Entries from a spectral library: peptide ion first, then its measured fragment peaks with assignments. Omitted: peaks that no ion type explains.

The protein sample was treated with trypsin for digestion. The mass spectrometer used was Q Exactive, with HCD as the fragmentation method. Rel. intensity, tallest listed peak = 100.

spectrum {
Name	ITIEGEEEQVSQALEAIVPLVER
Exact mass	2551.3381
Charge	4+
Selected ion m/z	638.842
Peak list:
'183.149' '6' = internal PL-28
'185.128' '2' = internal AL
'187.071' '3' = internal EG
'187.144' '3' = a2
'197.128' '5' = b2-18
'200.139' '1' = internal QV-28
'201.086' '2' = internal EA
'201.123' '12' = internal VE-28
'211.144' '3' = internal PL
'215.139' '11' = b2
'216.098' '7' = internal SQ
'228.134' '2' = internal QV
'229.118' '3' = internal VE
'240.097' '2' = internal EQ-18
'241.081' '3' = internal EE-18
'243.133' '13' = internal IE
'258.108' '1' = internal EQ
'259.092' '2' = internal EE
'287.134' '11' = y2-17
'296.160' '2' = internal ALE-18
'298.102' '1' = internal EGE-18
'304.161' '2' = y2
'307.187' '22' = y5^2
'310.212' '10' = b3-18
'314.171' '7' = internal ALE
'316.114' '2' = internal EGE
'328.222' '1' = b3
'344.182' '2' = internal TIE
'356.720' '1' = y6^2
'385.207' '2' = internal ALEA
'386.204' '2' = y3-17
'403.229' '9' = y3
'445.156' '2' = internal EGEE
'457.264' '3' = b4
'516.313' '10' = y4
'596.340' '6' = y5-17
'613.366' '100' = y5
'625.318' '3' = b6-18
'712.433' '21' = y6
'754.360' '2' = b7-18
'772.367' '3' = b7
'825.517' '6' = y7
'896.556' '10' = y8
'901.413' '2' = b8
'1025.600' '9' = y9
'1029.474' '12' = b9
'1128.534' '2' = b10
'1138.678' '2' = y10
}
Assignment confidence: confident, 99%

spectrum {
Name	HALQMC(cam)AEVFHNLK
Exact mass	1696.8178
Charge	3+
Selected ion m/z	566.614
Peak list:
'120.081' '25' = immonium F
'129.102' '25' = y1-18
'130.086' '16' = y1-17
'133.043' '48' = immonium C(cam)
'147.113' '22' = y1
'173.092' '5' = internal AE-28
'181.108' '23' = a2
'200.139' '9' = internal NL-28
'201.087' '12' = internal AE
'204.080' '6' = internal C(cam)A-28
'209.103' '65' = b2
'225.626' '11' = b4^2
'228.134' '5' = internal NL
'232.075' '6' = internal C(cam)A
'242.150' '12' = internal LQ
'252.109' '23' = internal HN
'256.153' '5' = y4^2
'257.139' '6' = internal FH-28
'260.196' '9' = y2
'285.134' '19' = internal FH
'291.146' '5' = b5^2
'304.176' '28' = b3-18
'313.186' '6' = internal ALQ
'322.187' '21' = b3
'329.686' '6' = y5^2
'357.212' '8' = y3-17
'361.117' '8' = internal C(cam)AE
'365.193' '8' = internal HNL
'371.161' '4' = b6^2
'374.239' '36' = y3
'379.220' '3' = y6^2
'384.202' '8' = internal VFH
'399.177' '19' = internal FHN
'422.250' '7' = a4
'434.738' '5' = y7-18^2
'450.245' '100' = b4
'493.288' '4' = y4-18
'494.272' '7' = y4-17
'498.245' '8' = internal VFHN
'511.298' '40' = y4
'512.260' '11' = internal FHNL
'553.291' '9' = a5
'581.286' '52' = b5
'641.340' '4' = y5-17
'658.366' '47' = y5
'741.316' '14' = b6
'757.434' '29' = y6
'784.358' '4' = a7
'812.351' '14' = b7
'868.465' '6' = y7-18
'886.477' '21' = y7
'941.395' '21' = b8
'957.514' '21' = y8
'1040.462' '6' = b9
'1117.545' '10' = y9
'1248.586' '6' = y10
}
Assignment confidence: confident, 99%

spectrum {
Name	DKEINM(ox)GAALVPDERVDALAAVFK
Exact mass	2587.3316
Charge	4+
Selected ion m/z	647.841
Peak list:
'197.128' '9' = y3^2
'226.118' '9' = b2-18
'244.128' '6' = b2
'276.170' '8' = y2-18
'294.181' '54' = y2
'373.171' '6' = b3
'374.170' '9' = b6^2
'393.249' '9' = y3
'402.681' '7' = b7^2
'438.199' '6' = b8^2
'464.286' '6' = y4
'473.718' '5' = b9^2
'477.592' '18' = y13^3
'486.255' '5' = b4
'535.325' '6' = y5
'583.271' '5' = b5-17
'600.298' '6' = b5
'609.845' '50' = y11^2
'667.359' '10' = y12^2
'712.326' '6' = internal PDERVD
'715.885' '95' = y13^2
'716.386' '100' = y13^2 isotope
'719.443' '5' = y7
'765.424' '18' = y14^2
'804.353' '11' = b7
'821.961' '12' = y15^2
'822.464' '14' = y15^2 isotope
'857.479' '19' = y16^2
'875.388' '12' = b8
'882.428' '7' = b9-64
'929.403' '7' = b9-17
'946.429' '40' = b9
'995.514' '7' = b10-64
'1042.490' '5' = b10-17
'1059.512' '19' = b10
'1430.758' '6' = y13
}
Assignment confidence: confident, 99%

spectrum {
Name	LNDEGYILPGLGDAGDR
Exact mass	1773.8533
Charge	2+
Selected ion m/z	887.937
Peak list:
'136.076' '7' = immonium Y
'175.119' '14' = y1
'200.139' '2' = a2
'211.108' '2' = b2-17
'227.176' '2' = internal IL
'228.134' '6' = b2
'230.077' '4' = internal ND
'245.077' '3' = internal DE
'302.098' '6' = internal DEG
'326.135' '2' = b3-17
'334.177' '4' = internal GYI
'343.161' '10' = b3
'350.134' '4' = internal EGY
'359.119' '3' = internal NDE
'416.141' '3' = internal NDEG
'418.204' '23' = y4
'429.209' '1' = y9^2
'440.216' '2' = internal PGLGD
'447.259' '2' = internal GYIL
'454.193' '1' = b4-18
'455.177' '2' = b4-17
'463.219' '2' = internal EGYI
'465.162' '5' = internal DEGY
'472.204' '2' = b4
'512.201' '2' = b5-17
'533.231' '2' = y5
'573.221' '2' = y6-17
'590.252' '7' = y6
'664.293' '4' = a6
'674.279' '3' = b6-18
'675.263' '7' = b6-17
'692.288' '6' = b6
'703.337' '2' = y7
'743.334' '2' = y8-17
'760.355' '10' = y8
'777.377' '2' = a7
'787.359' '1' = b7-18
'788.346' '4' = b7-17
'805.371' '3' = b7
'839.399' '3' = y9-18
'840.390' '4' = y9-17
'857.411' '100' = y9
'952.486' '2' = y10-18
'970.496' '38' = y10
'1083.580' '23' = y11
'1246.645' '7' = y12
'1303.665' '12' = y13
'1432.702' '3' = y14
'1547.733' '4' = y15
}
Assignment confidence: confident, 99%

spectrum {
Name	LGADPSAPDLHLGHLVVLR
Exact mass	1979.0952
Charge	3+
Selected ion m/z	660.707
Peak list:
'143.118' '14' = a2
'157.097' '8' = internal PS-28
'159.076' '22' = internal SA
'167.081' '17' = internal PS-18
'171.113' '83' = b2
'175.119' '29' = y1
'185.092' '20' = internal PS
'185.165' '10' = internal LV-28
'187.071' '6' = internal AD
'195.087' '5' = internal GH
'213.087' '19' = internal DP
'213.159' '8' = internal LV
'223.155' '7' = internal LH-28
'238.118' '23' = internal PSA-18
'242.149' '35' = b3
'244.092' '34' = internal GAD
'251.150' '17' = internal LH
'256.129' '14' = internal PSA
'282.108' '13' = internal DPS-18
'284.124' '7' = internal ADP
'288.202' '10' = y2
'300.119' '5' = internal DPS
'308.171' '7' = internal HLG
'326.170' '7' = internal PDL
'357.176' '46' = b4
'371.156' '5' = internal ADPS
'387.271' '12' = y3
'463.229' '11' = internal PDLH
'468.208' '12' = internal PSAPD
'486.339' '15' = y4
'522.327' '18' = y9^2
'576.314' '9' = internal PDLHL
'578.869' '28' = y10^2
'581.293' '5' = internal PSAPDL
'599.423' '14' = y5
'636.382' '6' = y11^2
'675.903' '6' = y12-18^2
'684.908' '83' = y12^2
'720.426' '25' = y13^2
'720.928' '28' = y13^2 isotope
'736.482' '16' = y6
'754.936' '5' = y14-18^2
'755.437' '6' = y14-17^2
'763.943' '28' = y14^2
'793.503' '71' = y7
'803.460' '9' = y15-18^2
'803.964' '10' = y15-18^2 isotope
'812.469' '79' = y15^2
'812.970' '100' = y15^2 isotope
'869.985' '5' = y16^2
'870.485' '6' = y16^2 isotope
'906.587' '50' = y8
'934.014' '8' = y18^2
'1043.646' '37' = y9
'1156.731' '13' = y10
'1271.761' '5' = y11
'1368.810' '28' = y12
}
Assignment confidence: confident, 99%

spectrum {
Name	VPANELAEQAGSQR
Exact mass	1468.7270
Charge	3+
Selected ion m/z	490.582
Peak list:
'102.055' '47' = immonium E
'129.066' '21' = internal AG
'141.102' '2' = internal PA-28
'145.060' '3' = internal GS
'158.092' '4' = y1-17
'169.097' '5' = internal PA
'169.133' '3' = a2
'172.108' '2' = internal QA-28
'173.092' '5' = internal AE-28
'175.119' '24' = y1
'183.076' '5' = internal AE-18
'197.128' '5' = b2
'200.103' '4' = internal QA
'201.087' '18' = internal AE
'215.113' '3' = y4-18^2
'216.098' '5' = internal SQ
'224.119' '2' = y4^2
'240.098' '18' = internal EQ-18
'244.093' '6' = internal NE
'250.632' '3' = y5-18^2
'258.108' '5' = internal EQ
'268.165' '2' = b3
'283.140' '17' = internal PAN
'286.150' '8' = y2-17
'303.177' '9' = y2
'311.135' '3' = internal AEQ-18
'314.171' '2' = internal ELA
'314.661' '20' = y6-18^2
'315.129' '2' = internal ANE
'329.146' '3' = internal AEQ
'357.176' '5' = internal NEL
'373.183' '2' = y3-17
'382.208' '5' = b4
'390.209' '14' = y3
'412.181' '23' = internal PANE
'428.214' '3' = internal ANEL
'429.221' '4' = y4-18
'430.203' '5' = y4-17
'447.231' '100' = y4
'480.246' '3' = y9^2
'483.256' '6' = a5
'494.224' '2' = b5-17
'500.259' '3' = y5-18
'501.239' '4' = y5-17
'511.251' '38' = b5
'518.268' '87' = y5
'525.266' '18' = internal PANEL
'596.303' '15' = internal PANELA
'596.342' '6' = a6
'606.326' '2' = b6-18
'607.306' '6' = b6-17
'624.335' '20' = b6
'628.316' '3' = y6-18
'629.299' '23' = y6-17
'646.326' '23' = y6
'667.376' '6' = a7
'677.359' '2' = b7-18
'678.343' '5' = b7-17
'695.372' '23' = b7
'757.357' '4' = y7-18
'758.344' '3' = y7-17
'775.368' '7' = y7
'796.422' '2' = a8
'807.390' '3' = b8-17
'824.415' '11' = b8
'829.378' '3' = y8-17
'846.402' '4' = y8
'952.474' '2' = b9
}
Assignment confidence: confident, 98%